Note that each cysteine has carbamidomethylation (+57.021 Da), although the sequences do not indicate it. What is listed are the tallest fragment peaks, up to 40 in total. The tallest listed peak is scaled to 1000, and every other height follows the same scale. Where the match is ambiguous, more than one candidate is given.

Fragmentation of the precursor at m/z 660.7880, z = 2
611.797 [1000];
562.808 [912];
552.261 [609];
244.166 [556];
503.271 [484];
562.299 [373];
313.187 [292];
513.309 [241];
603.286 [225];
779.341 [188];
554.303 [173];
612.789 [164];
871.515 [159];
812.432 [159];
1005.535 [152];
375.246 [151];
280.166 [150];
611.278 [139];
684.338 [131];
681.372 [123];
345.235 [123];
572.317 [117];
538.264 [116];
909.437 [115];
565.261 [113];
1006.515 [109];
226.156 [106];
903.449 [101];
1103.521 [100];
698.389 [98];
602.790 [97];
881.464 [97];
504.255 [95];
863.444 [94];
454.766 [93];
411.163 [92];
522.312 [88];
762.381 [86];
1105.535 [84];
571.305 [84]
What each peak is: y(2)-H2O (226.16) | y(2) (244.17) | y(3)-H3PO4 (313.19) | y(3) (411.16) | y(8)-H3PO4^2 (454.77) | y(9)-H3PO4^2 (538.26) | precursor-H3PO4^2 (611.80) | b(6)-H3PO4 (684.34) | y(6)-H3PO4 (698.39) | y(6)-NH3 (779.34) | b(7)-H3PO4 (812.43) | y(7) (909.44) | y(8) (1006.52)
Peptide call: FS[Phospho]PIQEKS[Phospho]PK
Reliability: 99%
Not ruled out: none
Mods: phosphorylation on S2 and phosphorylation on S8; Elemental formula: C53H87N13O22P2; Theoretical neutral mass: 1319.5564 Da; Share of listed intensity explained: 36%; Bond coverage: 4 of 9; Protein match: Mitotic checkpoint serine/threonine-protein kinase BUB1 (BUB1, O43683); Location: 654-663; Residues whose order the peaks leave open: F1-S2, I4-K7, P9-K10

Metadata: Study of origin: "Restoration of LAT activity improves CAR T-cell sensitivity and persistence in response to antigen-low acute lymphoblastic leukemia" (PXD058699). The biological source of the sample is Homo sapiens. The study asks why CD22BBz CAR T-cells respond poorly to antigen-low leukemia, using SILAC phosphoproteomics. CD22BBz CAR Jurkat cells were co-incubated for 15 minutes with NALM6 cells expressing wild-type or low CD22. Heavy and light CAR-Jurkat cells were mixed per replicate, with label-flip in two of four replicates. Sample details: strain: Jurkat (CD22BBz CAR clone) co-incubated with NALM6; material: cells; time: 15 min co-incubation; extract: phosphopeptides (TiO2 and Fe-NTA enrichment); fraction: high pH fraction 11. Proteins were cut into peptides with trypsin. Instrument = Q Exactive HF-X; fragmentation = HCD.